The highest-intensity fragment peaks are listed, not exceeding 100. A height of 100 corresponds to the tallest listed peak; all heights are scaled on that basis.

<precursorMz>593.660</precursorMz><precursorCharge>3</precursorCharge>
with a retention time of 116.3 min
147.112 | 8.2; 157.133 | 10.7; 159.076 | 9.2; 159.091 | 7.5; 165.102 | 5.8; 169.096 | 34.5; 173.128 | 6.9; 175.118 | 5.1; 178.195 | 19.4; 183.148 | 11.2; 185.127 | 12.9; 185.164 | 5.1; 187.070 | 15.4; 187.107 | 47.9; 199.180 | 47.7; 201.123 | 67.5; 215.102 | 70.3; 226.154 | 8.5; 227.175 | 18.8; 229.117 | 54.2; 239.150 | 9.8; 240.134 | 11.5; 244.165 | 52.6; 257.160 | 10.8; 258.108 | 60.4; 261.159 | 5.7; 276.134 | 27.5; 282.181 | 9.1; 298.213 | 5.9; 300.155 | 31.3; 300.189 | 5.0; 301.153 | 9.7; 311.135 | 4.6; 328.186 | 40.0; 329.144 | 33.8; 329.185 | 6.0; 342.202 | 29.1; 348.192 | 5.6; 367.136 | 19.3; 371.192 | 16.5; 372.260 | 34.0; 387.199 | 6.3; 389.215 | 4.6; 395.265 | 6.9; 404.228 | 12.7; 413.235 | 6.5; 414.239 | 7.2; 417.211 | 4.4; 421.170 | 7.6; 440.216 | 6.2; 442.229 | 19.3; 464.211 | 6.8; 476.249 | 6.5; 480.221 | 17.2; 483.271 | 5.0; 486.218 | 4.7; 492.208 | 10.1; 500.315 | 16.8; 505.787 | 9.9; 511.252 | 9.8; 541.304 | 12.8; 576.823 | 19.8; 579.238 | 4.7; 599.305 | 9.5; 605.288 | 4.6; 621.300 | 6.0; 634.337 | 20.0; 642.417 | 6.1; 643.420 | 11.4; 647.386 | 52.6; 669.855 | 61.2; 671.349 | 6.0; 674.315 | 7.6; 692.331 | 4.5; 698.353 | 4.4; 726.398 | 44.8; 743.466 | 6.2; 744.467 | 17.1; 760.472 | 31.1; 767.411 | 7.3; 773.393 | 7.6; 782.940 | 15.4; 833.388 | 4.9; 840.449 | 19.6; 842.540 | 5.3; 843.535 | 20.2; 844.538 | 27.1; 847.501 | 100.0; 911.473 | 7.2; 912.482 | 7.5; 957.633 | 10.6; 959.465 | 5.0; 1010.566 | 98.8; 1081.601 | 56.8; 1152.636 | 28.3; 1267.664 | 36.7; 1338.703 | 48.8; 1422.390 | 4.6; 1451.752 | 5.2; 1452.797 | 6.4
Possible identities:
  VDIIADAAYSIFQKPK - 0.99
PTMs: none
Calculated mass: 1777.9614 Da
Intensity explained: 76%
From protein: Hydroxysteroid dehydrogenase-like protein 2 (HSDL2, Q6YN16)
Position in protein: 221-236
Protein's organism: Homo sapiens
Neutral mass: 1777.958 Da
Order not shown by the fragments: none
What each peak is: 147.112 is y1, 157.133 is int(IA-CO), 159.076 is int(AD-CO), 173.128 is int(SI-CO), 185.127 is int(IA), 187.070 is int(AD), 187.107 is a2, 199.180 is int(II-CO), 201.123 is int(SI), 215.102 is b2, 226.154 is y2-H2O, 227.175 is int(II), 229.117 is int(DI), 244.165 is y2, 257.160 is int(QK), 258.108 is int(ADA), 261.159 is int(IF), 276.134 is int(FQ), 298.213 is int(IIA), 300.155 is int(IAD), 300.189 is a3, 328.186 is b3, 329.144 is int(ADAA), 342.202 is int(DII), 348.192 is int(SIF), 371.192 is int(IADA), 372.260 is y3, 389.215 is int(IFQ), 404.228 is int(FQK), 413.235 is int(DIIA), 421.170 is int(DAAY), 476.249 is int(SIFQ), 500.315 is y4, 505.787 is y8++, 511.252 is int(YSIF), 541.304 is y9++, 576.823 is y10++, 634.337 is y11++, 647.386 is y5, 669.855 is y12++, 726.398 is y13++, 760.472 is y6, 782.940 is y14++, 840.449 is y15++, 847.501 is y7, 1010.566 is y8, 1081.601 is y9, 1152.636 is y10, 1267.664 is y11, 1338.703 is y12

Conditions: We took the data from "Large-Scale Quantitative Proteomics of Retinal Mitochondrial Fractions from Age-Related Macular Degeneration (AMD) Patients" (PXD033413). The sample is from Homo sapiens. Recorded for this sample: material: retinal pigment epithelium, organelle-enriched fraction; clinical group: no AMD (Minnesota Grading System stage 1). The digestion used trypsin. Acquisition was done on Orbitrap Fusion Lumos.